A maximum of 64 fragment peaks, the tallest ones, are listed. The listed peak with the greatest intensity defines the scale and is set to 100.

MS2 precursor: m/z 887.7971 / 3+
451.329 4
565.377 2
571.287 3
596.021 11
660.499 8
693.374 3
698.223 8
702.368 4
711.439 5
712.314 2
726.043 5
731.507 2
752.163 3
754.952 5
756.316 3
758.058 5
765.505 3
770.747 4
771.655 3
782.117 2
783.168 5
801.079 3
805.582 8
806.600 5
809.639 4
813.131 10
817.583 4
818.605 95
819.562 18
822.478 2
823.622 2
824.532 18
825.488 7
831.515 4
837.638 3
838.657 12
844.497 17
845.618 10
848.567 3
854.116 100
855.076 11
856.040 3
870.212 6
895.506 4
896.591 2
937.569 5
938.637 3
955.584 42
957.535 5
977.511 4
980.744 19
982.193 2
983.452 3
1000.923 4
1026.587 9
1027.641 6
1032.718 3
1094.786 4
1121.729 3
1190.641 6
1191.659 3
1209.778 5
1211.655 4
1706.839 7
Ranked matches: {"(tmtpro)-NVSTGDVNVEMNAAPGVDLTQLL": "uncertain, 60%"}
Measured neutral mass: 2660.369 Da
Fragment assignments: 955.584 y9; 1026.587 y10; 1211.655 y12; 977.511 b7; 1190.641 b9; 1706.839 b14; 937.569 y9-18; 1191.659 b9 iso1

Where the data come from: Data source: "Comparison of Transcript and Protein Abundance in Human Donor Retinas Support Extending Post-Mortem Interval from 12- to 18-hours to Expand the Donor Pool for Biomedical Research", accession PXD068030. Sample from Homo sapiens. Recorded for this sample: material: retina (macular punch inferior to fovea); mixed in multiplex: post-mortem interval 12 h and 18 h, 7 donors; fraction: high pH fraction 23% acetonitrile. Cleavage enzyme: trypsin. Instrument used: Orbitrap Eclipse. Fragmentation used: CID.